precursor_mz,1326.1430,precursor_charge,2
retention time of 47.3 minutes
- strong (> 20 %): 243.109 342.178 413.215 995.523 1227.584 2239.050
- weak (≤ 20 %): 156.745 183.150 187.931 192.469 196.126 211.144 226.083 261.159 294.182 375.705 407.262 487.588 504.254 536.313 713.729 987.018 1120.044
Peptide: NQVAPIIDDTEDLGSGFDDIEIFK
Match confidence: 0.90
Modifications: none; Error: +2.4 ppm; Matched intensity: 76%; Bonds covered: 7 of 23; Precursor neutral mass: 2650.271 Da; Residues whose order the peaks leave open: N1-Q2, P5-L13, G14-I20, F23-K24
Peak assignments: 183.150 (int(PI-CO)), 211.144 (int(PI)), 226.083 (b2-NH3), 243.109 (b2), 261.159 (int(IF)), 294.182 (y2), 342.178 (b3), 407.262 (y3), 413.215 (b4), 536.313 (y4), 1120.044 (y20++), 1227.584 (y11), 2239.050 (y20)

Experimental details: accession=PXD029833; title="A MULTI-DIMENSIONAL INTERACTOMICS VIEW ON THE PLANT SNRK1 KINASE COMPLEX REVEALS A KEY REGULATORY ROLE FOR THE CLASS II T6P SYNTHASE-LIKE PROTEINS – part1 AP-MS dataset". The sample was obtained from Arabidopsis thaliana. The enzyme used for digestion was trypsin.